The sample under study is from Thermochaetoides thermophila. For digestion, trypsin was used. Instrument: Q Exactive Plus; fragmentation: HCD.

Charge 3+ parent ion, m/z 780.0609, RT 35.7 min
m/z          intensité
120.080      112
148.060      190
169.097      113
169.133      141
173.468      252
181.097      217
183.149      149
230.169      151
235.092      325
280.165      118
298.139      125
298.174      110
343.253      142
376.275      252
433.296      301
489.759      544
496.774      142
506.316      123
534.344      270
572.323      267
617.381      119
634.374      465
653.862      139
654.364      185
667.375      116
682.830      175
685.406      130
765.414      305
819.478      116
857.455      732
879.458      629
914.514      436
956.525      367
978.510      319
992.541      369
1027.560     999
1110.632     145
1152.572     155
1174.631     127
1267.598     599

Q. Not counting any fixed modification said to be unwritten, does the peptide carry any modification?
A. Modified: yes (a TMT 6/10/11-plex tag on the N-terminus and carbamidomethylation on C7).

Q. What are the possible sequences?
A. (+229.16)-IYQMNLC(+57.02)DPIAAATAAVASE
How sure: firm

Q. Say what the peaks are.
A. y_1 +E = 148.060; y_2 +S = 235.092; b_1 +(+229.16)-I = 343.253; b_2 +Y = 506.316; b_3 +Q = 634.374; b_4 +M = 765.414; b_5 +N = 879.458; b_6 +L = 992.541; b_7 +C(+57.02) = 1152.572; b_8 +D = 1267.598; whole tag = 230.169

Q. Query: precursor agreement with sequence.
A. Calculation gives m/z 780.0589, hence an error of +2.6 ppm.

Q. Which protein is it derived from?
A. Large ribosomal subunit protein bL17m (CTHT_0051970, G0SDJ1, Chaetomium thermophilum), residues 177 to 196.